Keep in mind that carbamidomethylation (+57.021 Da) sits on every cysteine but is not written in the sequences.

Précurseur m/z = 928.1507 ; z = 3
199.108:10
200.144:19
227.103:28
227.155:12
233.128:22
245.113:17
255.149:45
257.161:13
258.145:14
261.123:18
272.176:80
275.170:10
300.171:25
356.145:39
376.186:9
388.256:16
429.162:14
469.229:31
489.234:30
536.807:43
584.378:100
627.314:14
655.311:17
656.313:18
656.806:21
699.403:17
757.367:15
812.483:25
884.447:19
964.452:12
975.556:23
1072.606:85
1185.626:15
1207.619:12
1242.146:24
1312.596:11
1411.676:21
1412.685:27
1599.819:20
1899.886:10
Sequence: WLPEELWTKPSEDVPYLDPVIQK (probable, 90%)
Calculated monoisotopic mass: 2781.4265 Da; Bond coverage: 10 of 22; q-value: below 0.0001; Taxon: Nematostella vectensis; Order not shown by the fragments: W1-L2, P3-E5, L6-K9, P10-V14, P19-V20, Q22-K23
Fragment ions:
199.108,internal-PE-CO
227.103,internal-PE
233.128,internal-PY-CO
257.161,y2-H2O
258.145,y2-NH3
261.123,internal-PY
272.176,a2
275.170,y2
300.171,b2
356.145,internal-PEE
388.256,y3
429.162,internal-PSED
469.229,internal-LPEE
489.234,internal-PYLD
536.807,y9++
584.378,y5
627.314,a5
655.311,b5
699.403,y6
812.483,y7
975.556,y8
1072.606,y9
1242.146,y21++
1599.819,y14

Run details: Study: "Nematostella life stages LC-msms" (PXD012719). Sample origin: Nematostella vectensis. enzyme=trypsin. Instrument used: Q Exactive. Fragmentation used: HCD.